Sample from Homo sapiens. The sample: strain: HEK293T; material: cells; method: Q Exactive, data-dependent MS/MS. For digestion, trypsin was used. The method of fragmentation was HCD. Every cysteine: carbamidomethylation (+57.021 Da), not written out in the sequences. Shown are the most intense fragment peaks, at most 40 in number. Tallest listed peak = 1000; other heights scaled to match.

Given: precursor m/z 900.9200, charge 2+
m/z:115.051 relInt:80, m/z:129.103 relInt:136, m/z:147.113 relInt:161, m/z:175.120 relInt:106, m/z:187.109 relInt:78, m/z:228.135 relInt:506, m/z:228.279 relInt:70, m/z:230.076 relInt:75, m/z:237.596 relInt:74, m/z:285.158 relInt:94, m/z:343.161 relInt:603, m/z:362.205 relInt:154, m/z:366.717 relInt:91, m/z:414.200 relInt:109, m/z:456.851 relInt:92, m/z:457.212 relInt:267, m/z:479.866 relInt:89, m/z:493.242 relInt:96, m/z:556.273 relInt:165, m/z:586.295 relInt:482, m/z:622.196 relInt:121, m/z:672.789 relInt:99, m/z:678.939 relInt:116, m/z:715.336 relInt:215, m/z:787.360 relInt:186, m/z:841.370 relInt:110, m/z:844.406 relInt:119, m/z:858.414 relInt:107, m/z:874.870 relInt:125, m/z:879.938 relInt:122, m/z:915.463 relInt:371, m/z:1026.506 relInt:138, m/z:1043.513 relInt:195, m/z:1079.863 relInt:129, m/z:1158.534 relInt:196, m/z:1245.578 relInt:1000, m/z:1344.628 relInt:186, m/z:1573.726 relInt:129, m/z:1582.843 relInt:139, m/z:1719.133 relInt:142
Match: (carb)-ALGGDVSDQSLESHSQK [confident]
Molecular formula: C72H117N23O31
Calculated monoisotopic mass: 1799.8286 Da
Matched intensity: 71%
From protein: G patch domain-containing protein 8 (GPATCH8, Q9UKJ3)
Residues: 485-501
Stretches of unproven order: G4-D5, S10-L11, S13-H14, S15-Q16
Fragment matches: 1245.578: y11, 343.161: int. LGGD, 228.135: b2, 586.295: y5, 915.463: y8, 457.212: b5, 715.336: y6, 1158.534: y10, 1043.513: y9, 787.360: y15^2, 1344.628: y12, 556.273: b6, 147.113: y1, 362.205: y3, 129.103: y1-18, 1573.726: y15, 285.158: b3, 115.051: b1, 187.109: int. VS, 230.076: int. GGD